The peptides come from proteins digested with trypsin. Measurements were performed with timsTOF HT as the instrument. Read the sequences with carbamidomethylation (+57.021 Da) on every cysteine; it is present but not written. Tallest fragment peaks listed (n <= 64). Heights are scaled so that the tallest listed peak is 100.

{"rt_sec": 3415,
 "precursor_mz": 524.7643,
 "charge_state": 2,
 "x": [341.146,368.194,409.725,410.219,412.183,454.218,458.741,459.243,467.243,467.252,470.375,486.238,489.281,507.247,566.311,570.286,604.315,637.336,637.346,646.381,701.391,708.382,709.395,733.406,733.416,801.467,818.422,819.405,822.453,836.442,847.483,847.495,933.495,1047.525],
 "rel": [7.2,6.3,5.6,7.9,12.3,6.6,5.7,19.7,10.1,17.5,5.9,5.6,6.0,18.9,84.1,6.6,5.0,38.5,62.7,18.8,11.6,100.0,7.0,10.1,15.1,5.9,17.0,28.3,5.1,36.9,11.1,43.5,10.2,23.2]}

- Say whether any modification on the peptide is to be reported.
  No.

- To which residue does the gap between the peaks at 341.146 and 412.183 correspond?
  It works out to 71.037, which fits alanine (A) (residue mass 71.037).

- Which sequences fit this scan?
  1. DPQAAPFFR (near certain)

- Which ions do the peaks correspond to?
  y(4): 566.311
y(5): 637.346
y(6): 708.382
y(7): 836.442
y(8): 933.495
y(8) 2+: 467.252
b(3): 341.146
b(4): 412.183
y(8)-NH3 2+: 458.741
PQAA internal: 368.194

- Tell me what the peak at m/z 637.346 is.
  The peak at m/z 637.346 comes from y(5), that is, the last 5 residues (APFFR), charge 1+.

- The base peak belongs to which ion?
  mz=708.382; ion=y(6); description=the last 6 residues (AAPFFR), charge 1+